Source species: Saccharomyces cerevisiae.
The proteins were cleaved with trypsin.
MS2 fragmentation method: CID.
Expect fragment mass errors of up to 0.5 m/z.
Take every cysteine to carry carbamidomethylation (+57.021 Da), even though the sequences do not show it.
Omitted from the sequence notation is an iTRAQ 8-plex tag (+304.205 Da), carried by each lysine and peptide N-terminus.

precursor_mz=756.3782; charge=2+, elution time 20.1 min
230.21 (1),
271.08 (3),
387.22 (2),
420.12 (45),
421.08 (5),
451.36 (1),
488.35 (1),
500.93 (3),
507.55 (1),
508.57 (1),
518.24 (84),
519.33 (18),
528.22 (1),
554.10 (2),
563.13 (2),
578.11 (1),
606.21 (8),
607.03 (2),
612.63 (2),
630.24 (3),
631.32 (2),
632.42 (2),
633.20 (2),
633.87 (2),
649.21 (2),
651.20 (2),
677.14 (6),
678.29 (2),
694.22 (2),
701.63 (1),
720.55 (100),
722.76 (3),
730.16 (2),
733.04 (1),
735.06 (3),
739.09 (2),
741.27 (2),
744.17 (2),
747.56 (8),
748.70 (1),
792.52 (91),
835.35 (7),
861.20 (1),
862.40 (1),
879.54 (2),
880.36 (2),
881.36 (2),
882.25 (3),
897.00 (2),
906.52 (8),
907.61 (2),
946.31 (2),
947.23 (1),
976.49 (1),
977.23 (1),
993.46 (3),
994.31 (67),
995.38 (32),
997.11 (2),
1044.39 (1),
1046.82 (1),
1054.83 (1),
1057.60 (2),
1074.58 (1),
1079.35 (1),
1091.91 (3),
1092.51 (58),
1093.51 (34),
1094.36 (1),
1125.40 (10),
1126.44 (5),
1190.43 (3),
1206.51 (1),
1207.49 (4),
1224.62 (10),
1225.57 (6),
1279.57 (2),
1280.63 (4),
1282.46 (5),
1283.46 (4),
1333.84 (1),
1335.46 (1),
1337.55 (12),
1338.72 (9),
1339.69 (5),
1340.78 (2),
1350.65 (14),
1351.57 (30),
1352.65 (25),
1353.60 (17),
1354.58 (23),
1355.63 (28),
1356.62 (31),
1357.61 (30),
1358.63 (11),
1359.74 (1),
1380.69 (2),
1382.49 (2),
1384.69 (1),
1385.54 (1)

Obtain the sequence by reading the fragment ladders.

The neutral mass is 1510.742 Da for the 2+ precursor at m/z 756.3782.

Reading the y ions from the C-terminus, with water plus a proton (19.018) as the start:
y(n) 387.22: +368.20 = a gap, not read here
y(n) 518.24: +131.02 = M
y(n) 720.55: +202.31 = perhaps A + M, or D + S, or T + T (order unknown)
y(n) 835.35: +114.80 = D
y(n) 906.52: +71.17 = A
y(n) 1092.51: +185.99 = W
What is left from the last y ion to MH+: 419.24 = D with the terminal +304.21

Series: b; read from: N-terminus; start: a proton (1.007):
b1 420.12: +419.11 = D with the terminal +304.21
b2 606.21: +186.09 = W
b3 677.14: +70.93 = A
b4 792.52: +115.38 = D
b6 994.31: +201.79 = perhaps A + M, or D + S, or T + T (order unknown)
b7 1125.40: +131.09 = M
b8 1224.62: +99.22 = V
b9 1337.55: +112.93 = L/I
Step from the last b ion to MH+ less water: 156.19 = R

Together the steps give DWAD[gap 201.79]MVLR, with each open stretch written as its mass. Each L may be isoleucine.

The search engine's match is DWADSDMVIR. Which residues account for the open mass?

SD accounts for the 201.79 gap (calc. 202.059).
Total: 1510.739 Da calculated, 1510.742 Da from the precursor.

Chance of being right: 0.99
Fragment annotation: y2-17 (271.08), y3 (387.22), b1 (420.12), b1 M+1 (421.08), y4 (518.24), y4 M+1 (519.33), b2 (606.21), b2 M+1 (607.03), a3 (649.21), b3 (677.14), b3 M+1 (678.29), y6 (720.55), prec-18^2 (747.56), b4 (792.52), y7 (835.35), y8 (906.52), y8 M+1 (907.61), b6 (994.31), b6 M+1 (995.38), y9 (1092.51), y9 M+1 (1093.51), b7 (1125.40), b7 M+1 (1126.44), b8 (1224.62), b8 M+1 (1225.57), b9 (1337.55), b9 M+1 (1338.72)